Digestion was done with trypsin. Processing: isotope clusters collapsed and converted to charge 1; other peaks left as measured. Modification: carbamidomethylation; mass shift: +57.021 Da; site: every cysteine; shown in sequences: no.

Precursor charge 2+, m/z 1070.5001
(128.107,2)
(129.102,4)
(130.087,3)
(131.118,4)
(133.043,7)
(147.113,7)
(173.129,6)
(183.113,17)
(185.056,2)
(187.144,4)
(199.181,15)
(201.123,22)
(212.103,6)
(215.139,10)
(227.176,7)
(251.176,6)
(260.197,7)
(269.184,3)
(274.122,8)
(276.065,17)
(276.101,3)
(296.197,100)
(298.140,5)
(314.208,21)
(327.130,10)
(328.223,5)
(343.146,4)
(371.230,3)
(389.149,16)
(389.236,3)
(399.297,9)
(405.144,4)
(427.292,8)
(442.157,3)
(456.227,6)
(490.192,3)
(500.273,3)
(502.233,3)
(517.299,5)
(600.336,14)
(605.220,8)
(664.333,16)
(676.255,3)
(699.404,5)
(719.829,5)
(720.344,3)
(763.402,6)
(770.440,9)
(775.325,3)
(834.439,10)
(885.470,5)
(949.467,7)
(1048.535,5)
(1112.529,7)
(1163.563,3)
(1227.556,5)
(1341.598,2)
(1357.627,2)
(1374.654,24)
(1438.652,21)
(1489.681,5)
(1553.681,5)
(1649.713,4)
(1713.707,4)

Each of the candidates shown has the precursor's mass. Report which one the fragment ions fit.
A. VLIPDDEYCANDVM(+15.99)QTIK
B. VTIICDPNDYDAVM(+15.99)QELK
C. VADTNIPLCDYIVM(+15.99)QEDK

Choice B, VTIICDPNDYDAVM(+15.99)QELK. Matches (b and y ions) = 2 for A, 18 for B and 1 for C.

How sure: 99%
Peak assignments: 147.113 -> y1+, 260.197 -> y2+, 389.236 -> y3+, 517.299 -> y4+, 664.333 -> y5+, 763.402 -> y6+, 834.439 -> y7+, 949.467 -> y8+, 1112.529 -> y9+, 1227.556 -> y10+, 1341.598 -> y11+, 1438.652 -> y12+, 719.829 -> y12++, 1553.681 -> y13+, 1713.707 -> y14+, 201.123 -> b2+, 314.208 -> b3+, 427.292 -> b4+, 129.102 -> y1-H2O+, 130.087 -> y1-NH3+, 371.230 -> y3-H2O+, 500.273 -> y4-NH3+, 600.336 -> y5-CH4SO+, 699.404 -> y6-CH4SO+, 770.440 -> y7-CH4SO+, 885.470 -> y8-CH4SO+, 1048.535 -> y9-CH4SO+, 1163.563 -> y10-CH4SO+, 1374.654 -> y12-CH4SO+, 1489.681 -> y13-CH4SO+, 1649.713 -> y14-CH4SO+, 183.113 -> b2-H2O+, 296.197 -> b3-H2O+, 173.129 -> a2+, 399.297 -> a4+, 187.144 -> internal-TI-CO, 199.181 -> internal-II-CO, 212.103 -> internal-PN, 215.139 -> internal-TI, 227.176 -> internal-II, 274.122 -> internal-IC, 276.065 -> internal-CD, 276.101 -> internal-M(+15.99)Q, 327.130 -> internal-DPN, 328.223 -> internal-TII, 389.149 -> internal-ICD, 405.144 -> internal-M(+15.99)QE, 442.157 -> internal-DPND, 490.192 -> internal-PNDY, 502.233 -> internal-IICD, 605.220 -> internal-PNDYD, 676.255 -> internal-PNDYDA, 133.043 -> C(cam) immonium